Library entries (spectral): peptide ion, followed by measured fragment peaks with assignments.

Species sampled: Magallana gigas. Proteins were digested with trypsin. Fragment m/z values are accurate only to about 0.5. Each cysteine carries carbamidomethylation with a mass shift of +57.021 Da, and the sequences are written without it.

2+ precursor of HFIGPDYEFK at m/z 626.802
* 285.19 ... 35 "b2"
* 380.28 ... 21 "b3-H2O"
* 445.29 ... 22
* 466.36 ... 22
* 474.82 ... 28
* 497.18 ... 19
* 547.06 ... 15
* 556.03 ... 66
* 582.43 ... 17
* 586.28 ... 24 "y4"
* 600.62 ... 17
* 608.49 ... 18
* 609.38 ... 35
* 610.34 ... 16
* 612.27 ... 22
* 615.08 ... 27
* 615.74 ... 15
* 617.58 ... 100 "precursor-H2O^2+"
* 618.42 ... 57
* 653.01 ... 14
* 667.31 ... 19 "b6"
* 668.69 ... 29
* 722.85 ... 22
* 729.39 ... 13
* 731.95 ... 25
* 745.67 ... 13
* 773.71 ... 26
* 781.54 ... 45
* 818.65 ... 15
* 832.56 ... 14
* 833.62 ... 60
* 834.54 ... 13
* 847.10 ... 13
* 855.27 ... 57 "y7"
* 856.35 ... 19 "y7 isotope"
* 948.42 ... 14
* 959.35 ... 16 "b8"
* 968.41 ... 62 "y8"
* 969.42 ... 30 "y8 isotope"
* 1115.47 ... 14 "y9"
Confidence in the match: near certain

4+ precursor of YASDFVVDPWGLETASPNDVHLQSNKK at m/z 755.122
* 583.93 ... 12
* 632.32 ... 19
* 640.62 ... 74 "y11^2+"
* 683.81 ... 78 "y12^2+"
* 684.55 ... 45
* 688.72 ... 14
* 701.98 ... 34
* 707.94 ... 49 "y19^3+"
* 719.60 ... 78 "y13^2+"
* 737.60 ... 27
* 740.10 ... 22
* 741.24 ... 15
* 746.03 ... 64
* 746.67 ... 87
* 770.14 ... 73 "y14^2+"
* 779.23 ... 18 "y21^3+"
* 780.11 ... 13
* 782.43 ... 41 "b7"
* 806.40 ... 21
* 812.45 ... 36 "y22^3+"
* 818.42 ... 12
* 825.70 ... 17
* 826.40 ... 13 "b15^2+"
* 834.67 ... 52 "y15^2+"
* 835.62 ... 22
* 842.47 ... 36
* 861.52 ... 16
* 865.76 ... 15
* 866.54 ... 30
* 897.37 ... 16 "b8"
* 919.64 ... 19 "y17^2+"
* 922.83 ... 18
* 923.53 ... 12
* 928.63 ... 30 "y25^3+"
* 959.49 ... 24
* 1002.55 ... 15
* 1003.58 ... 12
* 1032.75 ... 100 "b19^2+"
* 1033.58 ... 76
* 1237.52 ... 14 "b11"
Confidence in the match: near certain

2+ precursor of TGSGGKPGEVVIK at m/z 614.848
* 260.27 ... 10 "y2"
* 342.26 ... 13 "y3-NH3 or b5-H2O"
* 360.31 ... 7 "b5"
* 458.40 ... 29 "y4"
* 482.29 ... 6
* 488.29 ... 21 "b6"
* 492.52 ... 12 "y10^2+"
* 493.90 ... 15
* 501.81 ... 42
* 532.72 ... 8
* 535.98 ... 30 "y11^2+"
* 557.42 ... 6 "a7"
* 560.87 ... 12
* 564.50 ... 16 "y12^2+"
* 570.52 ... 11
* 588.43 ... 7
* 592.70 ... 12
* 593.48 ... 7
* 595.49 ... 7
* 596.60 ... 19
* 597.55 ... 32
* 598.50 ... 9
* 602.68 ... 9
* 603.38 ... 13
* 605.08 ... 21
* 606.09 ... 60 "precursor-H2O^2+"
* 606.90 ... 6
* 702.46 ... 10
* 741.51 ... 100 "y7"
* 742.48 ... 36 "y7 isotope"
* 771.41 ... 13 "b9"
* 865.49 ... 14
* 869.59 ... 6 "y8"
* 870.46 ... 20 "b10"
* 915.49 ... 6
* 969.50 ... 33 "b11"
* 970.48 ... 15 "b11 isotope"
* 1002.48 ... 14
* 1082.59 ... 23 "b12"
* 1083.55 ... 12 "b12 isotope"
Confidence in the match: near certain